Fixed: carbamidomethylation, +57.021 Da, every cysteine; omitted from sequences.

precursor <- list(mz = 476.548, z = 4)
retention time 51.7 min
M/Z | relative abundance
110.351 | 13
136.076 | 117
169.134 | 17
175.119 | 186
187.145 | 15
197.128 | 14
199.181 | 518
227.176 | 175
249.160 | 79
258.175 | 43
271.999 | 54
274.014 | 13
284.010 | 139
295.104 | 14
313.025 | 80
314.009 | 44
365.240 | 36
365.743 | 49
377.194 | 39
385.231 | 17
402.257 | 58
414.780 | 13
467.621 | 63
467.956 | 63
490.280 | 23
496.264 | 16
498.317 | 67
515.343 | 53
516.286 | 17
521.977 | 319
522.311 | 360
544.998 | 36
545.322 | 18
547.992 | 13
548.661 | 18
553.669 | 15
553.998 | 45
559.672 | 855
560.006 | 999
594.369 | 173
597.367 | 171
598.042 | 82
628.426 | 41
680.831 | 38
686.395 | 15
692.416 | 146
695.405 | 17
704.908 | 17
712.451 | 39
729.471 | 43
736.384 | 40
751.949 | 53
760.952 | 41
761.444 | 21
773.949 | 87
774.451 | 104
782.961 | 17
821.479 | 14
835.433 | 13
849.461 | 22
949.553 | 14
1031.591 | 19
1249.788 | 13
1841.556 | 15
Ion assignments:
- y(1), 175.119
- y(3), 402.257
- y(4), 515.343
- y(4)++, 258.175
- y(5), 628.426
- y(6), 729.471
- y(6)++, 365.240
- y(7)++, 414.780
- y(10)++, 594.369
- y(12)+++, 467.621
- y(13)+++, 521.977
- y(14)+++, 559.672
- y(15)+++, 597.367
- b(2), 227.176
- y(3)-NH3, 385.231
- y(4)-NH3, 498.317
- y(6)-NH3, 712.451
- y(12)-NH3++, 692.416
- y(13)-NH3++, 773.949
- a(2), 199.181
- internal PV-CO, 169.134
- internal PV, 197.128
- internal YGR, 377.194
- internal IYGR, 490.280
- imm Y, 136.076
- y(12)+++ isotope, 467.956
- y(13)+++ isotope, 522.311
- y(14)+++ isotope, 560.006
- y(13)-NH3++ isotope, 774.451
Proposed peptide: LLIYGRPVYVTLIARR (confidence 0.99)
PTMs: none
Monoisotopic mass: 1902.1567 Da
Protein match: Polyphosphoinositide phosphatase (FIG4, Q92562)
Protein positions: 260-275
Species: Homo sapiens
Observed mass: 1902.163 Da

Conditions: The sample was taken from Homo sapiens. The protein sample was treated with trypsin for digestion. Fragmented by HCD.